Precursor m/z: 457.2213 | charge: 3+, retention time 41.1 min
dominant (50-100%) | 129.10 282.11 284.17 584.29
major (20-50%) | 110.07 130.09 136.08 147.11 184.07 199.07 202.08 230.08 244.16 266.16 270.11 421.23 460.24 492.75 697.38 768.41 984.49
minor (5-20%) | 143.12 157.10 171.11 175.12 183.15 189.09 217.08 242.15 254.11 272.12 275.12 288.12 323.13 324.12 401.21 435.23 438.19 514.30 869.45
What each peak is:
- y1 +K, 147.11
- y2 +H, 284.17
- y3 +H, 421.23
- y4 +Y, 584.29
- y5 +I, 697.38
- y6 +A, 768.41
- y7 +T, 869.45
- y7^2, 435.23
- y8 +D, 984.49
- y8^2, 492.75
- b2 +ND, 230.08
- y1-H2O, 129.10
- y1-NH3, 130.09
- y2-H2O, 266.16
- a2, 202.08
- internal GV, 157.10
- internal DT-CO, 189.09
- internal DT-H2O, 199.07
- internal DT, 217.08
- internal DTA-H2O, 270.11
- internal DGV, 272.12
- internal HH, 275.12
- internal DTA, 288.12
- internal YHH, 438.19
- H immonium, 110.07
- Y immonium, 136.08
Interpretation: NDGVDTAIYHHK (confident)
Modifications: none
Formula: C59H88N18O20
Calculated mass: 1368.6422 Da
Precursor mass error: -0.1 ppm
Cleavages seen: 9 of 11
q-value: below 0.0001
Source protein: Transcription elongation factor S-II (DST1, P07273)
Residues: 136-147
Neutral mass: 1368.642 Da
Residues whose order the peaks leave open: N1-D2, G3-V4

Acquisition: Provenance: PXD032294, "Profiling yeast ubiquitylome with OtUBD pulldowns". Source organism: Saccharomyces cerevisiae. Sample details: material: whole cell lysate, affinity pulldown eluate; medium: YPD; time: mid-exponential phase. Enzymatic digestion was performed using trypsin. Spectra were acquired on Q Exactive.